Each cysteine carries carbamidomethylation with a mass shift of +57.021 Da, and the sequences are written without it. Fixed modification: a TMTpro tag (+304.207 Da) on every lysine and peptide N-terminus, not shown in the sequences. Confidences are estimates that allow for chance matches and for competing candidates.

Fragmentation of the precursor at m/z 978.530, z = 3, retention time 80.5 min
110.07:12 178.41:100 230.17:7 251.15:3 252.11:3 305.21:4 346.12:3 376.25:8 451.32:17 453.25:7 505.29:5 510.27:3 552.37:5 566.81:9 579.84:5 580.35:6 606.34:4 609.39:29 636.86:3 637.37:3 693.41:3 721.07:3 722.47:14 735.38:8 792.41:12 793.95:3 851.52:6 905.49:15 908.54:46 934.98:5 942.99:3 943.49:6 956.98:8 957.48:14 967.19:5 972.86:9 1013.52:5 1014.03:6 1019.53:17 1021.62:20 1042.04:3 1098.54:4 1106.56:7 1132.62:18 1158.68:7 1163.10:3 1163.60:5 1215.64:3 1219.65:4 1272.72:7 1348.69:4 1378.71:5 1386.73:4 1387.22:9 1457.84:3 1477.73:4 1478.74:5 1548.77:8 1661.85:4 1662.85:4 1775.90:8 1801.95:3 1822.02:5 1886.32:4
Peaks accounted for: 908.54 = y6; 609.39 = y3; 1021.62 = y7; 1132.62 = b8; 1019.53 = b7; 451.32 = y1; 905.49 = b6; 957.48 = b15²⁺ isotope; 722.47 = y4; 110.07 = imm(H); 792.41 = b5; 972.86 = p-NH3³⁺; 1548.77 = b12; 1775.90 = b14; 376.25 = b1; 735.38 = b4; 956.98 = b15²⁺; 1272.72 = y9; 1106.56 = b18²⁺; 1158.68 = y8; 1014.03 = b16²⁺ isotope; 580.35 = y8²⁺ isotope; 851.52 = y5; 1163.60 = b19²⁺ isotope; 552.37 = y2; 505.29 = b2; 579.84 = y8²⁺; 1478.74 = b11 isotope; 1013.52 = b16²⁺; 1477.73 = b11; 305.21 = cleaved tag; 1348.69 = b10; 1662.85 = b13 isotope; 606.34 = b3; 1219.65 = b9; 1661.85 = b13; 637.37 = y9²⁺ isotope; 251.15 = int. HL; 1042.04 = b17²⁺; 693.41 = y10²⁺; 636.86 = y9²⁺; 1163.10 = b19²⁺; 252.11 = int. NH; 1801.95 = y14; 346.12 = int. SEE
Peptide call: AQ(+0.98)TEGINISEEALNHLGEIGTK
Estimated confidence: 99%
Competing matches: none
Modifications: deamidation on Q2; Molecular formula: C114[13C]14H211N29[15N]4O44; Matched intensity: 67%; Backbone bonds with an ion: 21 of 21; Organism: Homo sapiens

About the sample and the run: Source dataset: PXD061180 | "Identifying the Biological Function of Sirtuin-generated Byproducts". The sample was taken from Homo sapiens. The sample: strain: HCT116; material: cell lysate; extract: soluble fraction after 48-58 °C heat gradient; multiplexed treatments: water control, O-acetyl-ADP-ribose, ADP-ribose, nicotinamide, NAD, AMP (1 mM each). The peptides come from proteins digested with trypsin. Note that the data were acquired on Orbitrap Fusion Lumos with HCD fragmentation.